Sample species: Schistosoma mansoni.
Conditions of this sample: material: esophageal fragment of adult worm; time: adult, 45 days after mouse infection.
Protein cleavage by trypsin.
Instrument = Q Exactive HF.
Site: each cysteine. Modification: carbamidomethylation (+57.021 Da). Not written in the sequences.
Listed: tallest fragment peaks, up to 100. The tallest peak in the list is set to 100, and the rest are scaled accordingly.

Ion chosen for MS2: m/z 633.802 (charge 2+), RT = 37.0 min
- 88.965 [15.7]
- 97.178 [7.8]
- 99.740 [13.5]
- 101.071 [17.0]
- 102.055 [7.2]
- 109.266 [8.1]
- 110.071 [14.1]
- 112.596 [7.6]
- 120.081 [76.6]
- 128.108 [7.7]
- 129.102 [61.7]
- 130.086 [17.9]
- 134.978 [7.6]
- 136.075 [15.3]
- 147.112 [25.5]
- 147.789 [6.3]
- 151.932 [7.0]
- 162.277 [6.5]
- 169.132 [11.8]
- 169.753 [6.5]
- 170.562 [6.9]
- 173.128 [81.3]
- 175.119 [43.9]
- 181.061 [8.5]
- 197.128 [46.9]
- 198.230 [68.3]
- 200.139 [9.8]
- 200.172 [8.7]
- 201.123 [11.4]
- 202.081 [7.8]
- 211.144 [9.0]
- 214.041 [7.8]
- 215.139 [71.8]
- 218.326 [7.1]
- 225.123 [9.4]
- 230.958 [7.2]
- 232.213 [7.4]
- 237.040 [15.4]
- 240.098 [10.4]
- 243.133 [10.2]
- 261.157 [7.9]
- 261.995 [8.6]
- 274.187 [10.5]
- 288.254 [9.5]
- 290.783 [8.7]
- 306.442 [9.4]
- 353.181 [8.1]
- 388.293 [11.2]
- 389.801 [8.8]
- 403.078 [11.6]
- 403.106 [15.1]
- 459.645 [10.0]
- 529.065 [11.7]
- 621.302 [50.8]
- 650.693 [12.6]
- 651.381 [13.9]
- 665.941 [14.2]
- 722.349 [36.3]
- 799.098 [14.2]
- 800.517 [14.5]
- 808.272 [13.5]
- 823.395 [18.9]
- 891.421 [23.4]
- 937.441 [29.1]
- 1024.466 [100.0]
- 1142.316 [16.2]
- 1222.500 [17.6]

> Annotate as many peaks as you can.
175.12	y1
621.30	y5
722.35	y6
823.40	y7
937.44	y8
1024.47	y9
243.13	b2
225.12	b2-H2O
102.06	a1
215.14	a2

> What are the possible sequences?
ELSNTTSMIDR
Match confidence: 99%

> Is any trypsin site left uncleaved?
None were missed.

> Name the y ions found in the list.
y1, y5, y6, y7, y8 and y9.

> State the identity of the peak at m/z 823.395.
That peak, m/z 823.395, is y7: the last 7 residues (TTSMIDR), charge 1+.